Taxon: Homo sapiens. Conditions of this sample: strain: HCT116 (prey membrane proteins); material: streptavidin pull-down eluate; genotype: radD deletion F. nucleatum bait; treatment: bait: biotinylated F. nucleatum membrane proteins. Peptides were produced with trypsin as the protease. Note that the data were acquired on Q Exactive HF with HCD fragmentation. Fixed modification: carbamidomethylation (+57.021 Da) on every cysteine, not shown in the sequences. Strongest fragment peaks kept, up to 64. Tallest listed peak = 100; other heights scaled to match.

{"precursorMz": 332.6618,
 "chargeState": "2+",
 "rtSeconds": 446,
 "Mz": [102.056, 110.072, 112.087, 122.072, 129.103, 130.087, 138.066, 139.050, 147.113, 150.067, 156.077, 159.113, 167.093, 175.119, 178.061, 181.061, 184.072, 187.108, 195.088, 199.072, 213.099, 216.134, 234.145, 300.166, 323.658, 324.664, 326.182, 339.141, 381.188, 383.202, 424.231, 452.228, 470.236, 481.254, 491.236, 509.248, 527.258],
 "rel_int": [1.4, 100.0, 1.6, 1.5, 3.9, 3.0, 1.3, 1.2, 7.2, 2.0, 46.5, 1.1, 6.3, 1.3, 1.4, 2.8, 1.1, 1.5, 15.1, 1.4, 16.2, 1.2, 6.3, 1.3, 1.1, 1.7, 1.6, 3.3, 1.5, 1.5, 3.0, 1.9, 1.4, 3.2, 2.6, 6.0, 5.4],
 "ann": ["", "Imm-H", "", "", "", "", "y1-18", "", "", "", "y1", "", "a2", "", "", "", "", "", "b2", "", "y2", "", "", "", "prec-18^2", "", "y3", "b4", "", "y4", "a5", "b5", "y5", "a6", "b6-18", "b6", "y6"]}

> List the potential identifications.
HGSGLGH, 0.99

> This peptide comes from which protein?
Hornerin (HRNR, Q86YZ3), residues 1248 to 1254.

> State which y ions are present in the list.
y1, y2, y3, y4, y5 and y6.

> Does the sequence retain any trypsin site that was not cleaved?
None were missed.

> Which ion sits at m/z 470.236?
m/z 470.236 is y5: the last 5 residues (SGLGH), charge 1+.